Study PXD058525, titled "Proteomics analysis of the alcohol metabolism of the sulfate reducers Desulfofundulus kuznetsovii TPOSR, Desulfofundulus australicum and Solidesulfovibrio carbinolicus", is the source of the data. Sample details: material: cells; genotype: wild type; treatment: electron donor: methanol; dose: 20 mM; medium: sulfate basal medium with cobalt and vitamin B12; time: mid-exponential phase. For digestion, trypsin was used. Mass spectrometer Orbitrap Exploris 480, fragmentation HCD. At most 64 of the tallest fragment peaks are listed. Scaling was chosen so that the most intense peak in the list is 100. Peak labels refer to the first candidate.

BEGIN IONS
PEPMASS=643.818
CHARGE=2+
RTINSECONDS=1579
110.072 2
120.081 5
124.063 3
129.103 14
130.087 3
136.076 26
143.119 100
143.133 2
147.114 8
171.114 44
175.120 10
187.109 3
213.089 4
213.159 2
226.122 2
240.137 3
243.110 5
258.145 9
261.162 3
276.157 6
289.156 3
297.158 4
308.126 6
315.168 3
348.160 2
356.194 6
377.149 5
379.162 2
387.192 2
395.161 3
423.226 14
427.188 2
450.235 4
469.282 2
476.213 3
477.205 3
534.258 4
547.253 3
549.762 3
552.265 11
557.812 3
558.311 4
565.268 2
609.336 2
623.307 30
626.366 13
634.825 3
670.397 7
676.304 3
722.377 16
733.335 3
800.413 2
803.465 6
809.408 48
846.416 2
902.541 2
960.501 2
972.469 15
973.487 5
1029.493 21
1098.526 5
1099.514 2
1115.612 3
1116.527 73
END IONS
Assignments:
y1 +K: 147.114
y2 +E: 276.157
y3 +F: 423.226
y4 +E: 552.265
y5 +A: 623.307
y6 +V: 722.377
y7 +S: 809.408
y8 +Y: 972.469
y9 +G: 1029.493
y10 +S: 1116.527
b2 +AV: 171.114
b3 +S: 258.145
b4 +G: 315.168
b6 +YS: 565.268
y1-H2O: 129.103
y1-NH3: 130.087
y4-H2O: 534.258
y10-H2O: 1098.526
y10-H2O++: 549.762
b3-H2O: 240.137
b4-H2O: 297.158
b6-H2O: 547.253
a2: 143.119
internal-VS: 187.109
internal-SGY: 308.126
internal-AEF: 348.160
internal-SVAE: 387.192
internal-SGYS: 395.161
immonium F: 120.081
immonium Y: 136.076
Putative peptide: AVSGYSVAEFEK - 0.99
Theoretical neutral mass: 1285.6190 Da | Matched intensity: 80% | Bonds covered: 10 of 11 | Protein: NrdH-redoxin (C3Y92_12815, A0A4P6HPP2) | Precursor neutral mass: 1285.621 Da | Order not shown by the fragments: A1-V2